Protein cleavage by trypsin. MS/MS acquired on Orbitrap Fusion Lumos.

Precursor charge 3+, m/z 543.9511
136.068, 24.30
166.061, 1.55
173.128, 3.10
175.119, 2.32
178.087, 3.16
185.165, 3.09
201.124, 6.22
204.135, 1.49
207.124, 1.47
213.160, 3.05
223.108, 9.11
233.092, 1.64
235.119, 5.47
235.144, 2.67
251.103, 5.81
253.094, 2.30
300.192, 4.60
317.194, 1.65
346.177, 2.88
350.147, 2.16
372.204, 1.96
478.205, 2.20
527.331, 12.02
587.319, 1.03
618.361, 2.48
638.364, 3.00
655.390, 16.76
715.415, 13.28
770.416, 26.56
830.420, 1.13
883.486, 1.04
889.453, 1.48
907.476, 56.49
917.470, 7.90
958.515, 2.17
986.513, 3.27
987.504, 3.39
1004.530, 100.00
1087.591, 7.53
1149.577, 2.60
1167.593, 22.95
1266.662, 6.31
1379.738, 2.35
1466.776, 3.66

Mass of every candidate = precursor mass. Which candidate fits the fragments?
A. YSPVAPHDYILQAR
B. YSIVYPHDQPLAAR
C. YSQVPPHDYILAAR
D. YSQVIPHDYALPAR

B, peptide YSIVYPHDQPLAAR.

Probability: 99%
Explained peaks:
  175.119 y1
  317.194 y3
  527.331 y5
  655.390 y6
  770.416 y7
  907.476 y8
  1004.530 y9
  1167.593 y10
  1266.662 y11
  1379.738 y12
  1466.776 y13
  251.103 b2
  638.364 y6-NH3
  986.513 y9-H2O
  987.504 y9-NH3
  1149.577 y10-H2O
  233.092 b2-H2O
  346.177 b3-H2O
  223.108 a2
  173.128 int SI-CO
  185.165 int IV-CO
  201.124 int SI
  207.124 int PH-CO
  213.160 int IV
  235.119 int PH
  253.094 int HD
  300.192 int SIV
  350.147 int PHD
  478.205 int PHDQ
Apparently also in the isolation window: KGWPPGFIGK/2 at m/z 543.81, with y2 204.135, b3 372.204, y6 618.361, y7 715.415, b8 883.486, y9 958.515